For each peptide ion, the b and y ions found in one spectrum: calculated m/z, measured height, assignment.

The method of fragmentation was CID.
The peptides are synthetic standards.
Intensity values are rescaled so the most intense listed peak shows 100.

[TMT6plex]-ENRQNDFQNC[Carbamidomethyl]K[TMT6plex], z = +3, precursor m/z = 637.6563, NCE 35
m/z 315.182 (I=4) "b3++";
m/z 359.213 (I=10) "b1+";
m/z 376.276 (I=15) "y1+";
m/z 379.211 (I=4) "b4++";
m/z 389.708 (I=1) "y4++";
m/z 436.233 (I=6) "b5++";
m/z 463.242 (I=2) "y5++";
m/z 473.256 (I=11) "b2+";
m/z 493.746 (I=100) "b6++";
m/z 520.755 (I=1) "y6++";
m/z 536.306 (I=18) "y2+";
m/z 567.281 (I=9) "b7++";
m/z 577.777 (I=2) "y7++";
m/z 629.357 (I=14) "b3+";
m/z 631.310 (I=5) "b8++";
m/z 650.349 (I=19) "y3+";
m/z 688.331 (I=13) "b9++";
m/z 719.857 (I=4) "y9++";
m/z 757.415 (I=2) "b4+";
m/z 768.347 (I=16) "b10++";
m/z 776.878 (I=33) "y10++";
m/z 778.408 (I=21) "y4+";
m/z 871.458 (I=3) "b5+";
m/z 925.476 (I=56) "y5+";
m/z 986.485 (I=7) "b6+";
m/z 1040.503 (I=2) "y6+";
m/z 1133.554 (I=2) "b7+";
m/z 1261.612 (I=1) "b8+"

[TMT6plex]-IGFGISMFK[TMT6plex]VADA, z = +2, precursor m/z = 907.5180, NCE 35
m/z 343.254 (I=9) "b1+";
m/z 400.276 (I=6) "b2+";
m/z 547.344 (I=8) "b3+";
m/z 549.297 (I=2) "y8++";
m/z 604.366 (I=10) "b4+";
m/z 605.839 (I=4) "y9++";
m/z 634.350 (I=7) "y10++";
m/z 707.884 (I=2) "y11++";
m/z 717.450 (I=15) "b5+";
m/z 720.428 (I=44) "b9++";
m/z 732.445 (I=9) "y5+";
m/z 736.394 (I=2) "y12++";
m/z 769.962 (I=47) "b10++";
m/z 804.482 (I=10) "b6+";
m/z 805.481 (I=22) "b11++";
m/z 862.994 (I=100) "b12++";
m/z 879.514 (I=28) "y6+";
m/z 935.522 (I=4) "b7+";
m/z 1010.554 (I=5) "y7+";
m/z 1082.591 (I=5) "b8+";
m/z 1097.586 (I=18) "y8+";
m/z 1210.670 (I=4) "y9+";
m/z 1267.692 (I=14) "y10+";
m/z 1414.760 (I=3) "y11+";
m/z 1471.782 (I=18) "y12+"

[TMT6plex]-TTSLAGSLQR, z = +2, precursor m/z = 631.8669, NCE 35
m/z 280.661 (I=2) "y5++";
m/z 303.178 (I=18) "y2+";
m/z 316.180 (I=4) "y6++";
m/z 331.218 (I=39) "b1+";
m/z 372.722 (I=4) "y7++";
m/z 416.262 (I=7) "y3+";
m/z 432.266 (I=15) "b2+";
m/z 466.762 (I=2) "y9++";
m/z 503.294 (I=6) "y4+";
m/z 519.298 (I=44) "b3+";
m/z 560.315 (I=36) "y5+";
m/z 703.419 (I=56) "b5+";
m/z 744.436 (I=34) "y7+";
m/z 760.440 (I=34) "b6+";
m/z 831.468 (I=39) "y8+";
m/z 847.472 (I=57) "b7+";
m/z 932.516 (I=87) "y9+";
m/z 960.556 (I=45) "b8+";
m/z 1088.615 (I=100) "b9+"

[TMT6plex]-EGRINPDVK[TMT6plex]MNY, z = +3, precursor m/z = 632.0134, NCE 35
m/z 286.671 (I=7) "b3++";
m/z 296.124 (I=1) "y2+";
m/z 343.213 (I=3) "b4++";
m/z 359.213 (I=3) "b1+";
m/z 392.715 (I=1) "y4++";
m/z 400.235 (I=14) "b5++";
m/z 416.234 (I=1) "b2+";
m/z 427.165 (I=1) "y3+";
m/z 442.249 (I=3) "y5++";
m/z 448.761 (I=4) "b6++";
m/z 499.763 (I=2) "y6++";
m/z 506.275 (I=100) "b7++";
m/z 548.289 (I=18) "y7++";
m/z 555.809 (I=8) "b8++";
m/z 572.335 (I=86) "b3+";
m/z 605.310 (I=12) "y8++";
m/z 685.419 (I=3) "b4+";
m/z 734.438 (I=5) "b9++";
m/z 739.903 (I=2) "y10++";
m/z 768.414 (I=18) "y11++";
m/z 784.422 (I=12) "y4+";
m/z 799.462 (I=7) "b5+";
m/z 856.980 (I=3) "b11++";
m/z 883.491 (I=36) "y5+";
m/z 896.515 (I=2) "b6+";
m/z 998.518 (I=2) "y6+";
m/z 1011.542 (I=6) "b7+";
m/z 1095.571 (I=6) "y7+";
m/z 1110.610 (I=3) "b8+";
m/z 1209.614 (I=1) "y8+";
m/z 1322.698 (I=1) "y9+"

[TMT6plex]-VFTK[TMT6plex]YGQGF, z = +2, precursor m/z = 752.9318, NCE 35
m/z 329.239 (I=25) "b1+";
m/z 467.810 (I=27) "b4++";
m/z 476.307 (I=13) "b2+";
m/z 549.342 (I=38) "b5++";
m/z 571.251 (I=4) "y5+";
m/z 577.355 (I=27) "b3+";
m/z 588.816 (I=5) "y8++";
m/z 641.882 (I=100) "b7++";
m/z 670.392 (I=37) "b8++";
m/z 928.509 (I=13) "y6+";
m/z 934.613 (I=9) "b4+";
m/z 1029.557 (I=24) "y7+";
m/z 1097.676 (I=3) "b5+";
m/z 1154.697 (I=5) "b6+";
m/z 1176.625 (I=58) "y8+"

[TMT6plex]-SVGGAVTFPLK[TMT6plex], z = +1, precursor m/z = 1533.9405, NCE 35
m/z 473.292 (I=6) "b3+";
m/z 489.360 (I=3) "y2+";
m/z 530.314 (I=16) "b4+";
m/z 586.413 (I=100) "y3+";
m/z 601.351 (I=44) "b5+";
m/z 700.419 (I=51) "b6+";
m/z 733.481 (I=39) "y4+";
m/z 801.467 (I=58) "b7+";
m/z 834.529 (I=44) "y5+";
m/z 933.597 (I=16) "y6+";
m/z 948.535 (I=89) "b8+";
m/z 1004.634 (I=6) "y7+";
m/z 1045.588 (I=10) "b9+";
m/z 1061.656 (I=11) "y8+";
m/z 1118.677 (I=41) "y9+";
m/z 1158.672 (I=46) "b10+";
m/z 1217.745 (I=24) "y10+"

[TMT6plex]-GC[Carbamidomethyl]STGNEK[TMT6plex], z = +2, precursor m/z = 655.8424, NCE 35
m/z 287.192 (I=24) "b1+";
m/z 338.695 (I=4) "y4++";
m/z 376.276 (I=80) "y1+";
m/z 447.222 (I=24) "b2+";
m/z 505.318 (I=37) "y2+";
m/z 512.750 (I=6) "y7++";
m/z 534.254 (I=41) "b3+";
m/z 619.361 (I=49) "y3+";
m/z 635.302 (I=50) "b4+";
m/z 676.383 (I=62) "y4+";
m/z 692.323 (I=16) "b5+";
m/z 777.430 (I=22) "y5+";
m/z 806.366 (I=20) "b6+";
m/z 864.462 (I=32) "y6+";
m/z 935.409 (I=100) "b7+";
m/z 1024.493 (I=21) "y7+"

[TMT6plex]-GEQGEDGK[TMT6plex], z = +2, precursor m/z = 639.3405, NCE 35
m/z 287.192 (I=3) "b1+";
m/z 376.276 (I=3) "y1+";
m/z 416.234 (I=13) "b2+";
m/z 433.297 (I=89) "y2+";
m/z 544.293 (I=11) "b3+";
m/z 548.324 (I=12) "y3+";
m/z 601.314 (I=5) "b4+";
m/z 677.367 (I=2) "y4+";
m/z 730.357 (I=12) "b5+";
m/z 734.388 (I=11) "y5+";
m/z 845.384 (I=100) "b6+";
m/z 862.447 (I=5) "y6+";
m/z 902.405 (I=2) "b7+";
m/z 991.489 (I=2) "y7+"

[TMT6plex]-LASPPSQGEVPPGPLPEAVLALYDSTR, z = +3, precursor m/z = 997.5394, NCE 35
m/z 501.323 (I=1) "b3+";
m/z 898.483 (I=100) "y17++";
m/z 948.017 (I=3) "y18++";
m/z 1195.652 (I=3) "b10+";
m/z 1197.121 (I=40) "y23++";
m/z 1795.959 (I=2) "y17+"

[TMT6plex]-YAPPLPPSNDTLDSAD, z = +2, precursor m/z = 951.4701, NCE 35
m/z 393.234 (I=10) "b1+";
m/z 464.271 (I=42) "b2+";
m/z 736.300 (I=2) "y7+";
m/z 771.460 (I=100) "b5+";
m/z 850.342 (I=3) "y8+";
m/z 868.513 (I=2) "b6+";
m/z 1034.427 (I=1) "y10+";
m/z 1052.598 (I=1) "b8+";
m/z 1131.480 (I=62) "y11+";
m/z 1166.641 (I=2) "b9+";
m/z 1438.670 (I=27) "y14+";
m/z 1495.799 (I=2) "b12+";
m/z 1509.707 (I=3) "y15+"